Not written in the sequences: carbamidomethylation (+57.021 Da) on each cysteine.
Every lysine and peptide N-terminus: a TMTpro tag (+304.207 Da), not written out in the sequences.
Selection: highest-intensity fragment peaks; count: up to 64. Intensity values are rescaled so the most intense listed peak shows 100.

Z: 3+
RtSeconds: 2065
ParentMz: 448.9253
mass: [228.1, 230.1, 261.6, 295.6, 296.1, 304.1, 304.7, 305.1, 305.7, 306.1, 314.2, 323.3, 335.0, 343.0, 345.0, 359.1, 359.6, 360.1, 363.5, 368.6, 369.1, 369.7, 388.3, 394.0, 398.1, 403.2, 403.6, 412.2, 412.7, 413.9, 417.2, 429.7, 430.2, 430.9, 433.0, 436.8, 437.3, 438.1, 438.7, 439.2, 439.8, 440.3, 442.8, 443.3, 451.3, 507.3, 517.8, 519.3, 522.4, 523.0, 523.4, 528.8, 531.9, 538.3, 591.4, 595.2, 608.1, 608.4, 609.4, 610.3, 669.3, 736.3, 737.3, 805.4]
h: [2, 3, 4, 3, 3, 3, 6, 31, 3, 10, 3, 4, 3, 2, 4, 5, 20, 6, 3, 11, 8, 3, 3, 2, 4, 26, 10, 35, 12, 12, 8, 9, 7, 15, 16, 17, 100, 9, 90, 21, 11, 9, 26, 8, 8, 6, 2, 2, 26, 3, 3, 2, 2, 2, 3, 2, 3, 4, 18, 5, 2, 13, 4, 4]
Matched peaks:
- 451.3: y1 +K
- 522.4: y2 +A
- 609.4: y3 +S
- 305.1: y3++
- 507.3: b2 +SD
- 608.4: b3 +T
- 736.3: b4 +Q
- 368.6: b4++
- 412.2: b5++ +S
- 403.2: b5-H2O++
- 438.7: b6-H2O++
- 443.3: precursor-H2O+++
- 610.3: y3 isotope
Putative peptide: SDTQSAK [99%]
Modified residues: only the fixed ones
Formula: C44[13C]14H99N11[15N]4O20
Theoretical neutral mass: 1343.7542 Da
Precursor mass error: -0.1 ppm
Bond coverage: 5 of 6
Protein's organism: Streptomyces formicae
Residues whose order the peaks leave open: S1-D2

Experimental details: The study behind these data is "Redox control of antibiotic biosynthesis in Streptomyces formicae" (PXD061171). Origin (species): Streptomyces formicae. The digesting enzyme was trypsin. These are CID spectra acquired on Orbitrap Eclipse. Low-resolution MS/MS; allow 0.5 m/z on fragment masses.